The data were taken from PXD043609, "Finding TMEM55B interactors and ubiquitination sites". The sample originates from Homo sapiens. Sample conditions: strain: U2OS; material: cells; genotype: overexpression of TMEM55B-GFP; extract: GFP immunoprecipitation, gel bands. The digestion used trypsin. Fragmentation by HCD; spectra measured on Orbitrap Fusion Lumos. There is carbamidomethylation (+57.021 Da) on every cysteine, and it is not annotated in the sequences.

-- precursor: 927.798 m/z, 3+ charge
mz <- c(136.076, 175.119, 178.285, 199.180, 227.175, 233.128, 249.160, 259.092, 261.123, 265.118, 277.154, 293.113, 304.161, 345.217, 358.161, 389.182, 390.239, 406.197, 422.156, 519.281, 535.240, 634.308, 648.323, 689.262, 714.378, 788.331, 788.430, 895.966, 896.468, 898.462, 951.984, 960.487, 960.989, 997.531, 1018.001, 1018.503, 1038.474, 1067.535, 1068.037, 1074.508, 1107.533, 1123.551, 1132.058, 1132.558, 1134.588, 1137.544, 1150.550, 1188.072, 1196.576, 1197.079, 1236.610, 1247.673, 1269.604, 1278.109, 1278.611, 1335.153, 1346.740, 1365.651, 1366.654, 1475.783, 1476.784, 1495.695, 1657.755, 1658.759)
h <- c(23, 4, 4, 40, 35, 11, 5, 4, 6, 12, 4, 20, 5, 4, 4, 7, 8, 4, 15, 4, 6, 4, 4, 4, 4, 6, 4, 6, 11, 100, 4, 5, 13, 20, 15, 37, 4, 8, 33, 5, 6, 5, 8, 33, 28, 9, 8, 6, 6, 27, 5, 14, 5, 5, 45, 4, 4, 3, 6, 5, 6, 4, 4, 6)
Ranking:
- ILYEEVDESEVEVIHVPSPALEER	0.99
Formula: C123H193N29O44; Theoretical neutral mass: 2780.3756 Da; Explained intensity: 60%; Cleavages seen: 16 of 23; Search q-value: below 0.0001; From protein: Dipeptidyl peptidase 9 (DPP9, Q86TI2); Protein positions: 275-298; Organism: Homo sapiens; Order taken from the database: S9-V11, P17-S18, P19-E22
Ion assignments: [(136.076, "Imm-Y"), (175.119, "y1"), (199.180, "a2"), (227.175, "b2"), (249.160, "internal-LY-CO"), (259.092, "internal-EE"), (265.118, "internal-YE-CO"), (277.154, "internal-LY"), (293.113, "internal-YE"), (304.161, "y2"), (358.161, "internal-EEV"), (390.239, "b3"), (406.197, "internal-LYE"), (422.156, "internal-YEE"), (519.281, "b4"), (535.240, "internal-LYEE"), (648.323, "b5"), (714.378, "y6"), (895.966, "y16^2"), (896.468, "y16^2 M+1"), (898.462, "y8"), (960.487, "y17^2"), (997.531, "y9"), (1018.001, "y18^2"), (1067.535, "y19^2"), (1123.551, "y20-NH3^2"), (1132.058, "y20^2"), (1134.588, "y10"), (1188.072, "y21-NH3^2"), (1196.576, "y21^2"), (1247.673, "y11"), (1269.604, "y22-NH3^2"), (1278.109, "y22^2"), (1346.740, "y12"), (1475.783, "y13"), (1476.784, "y13 M+1")]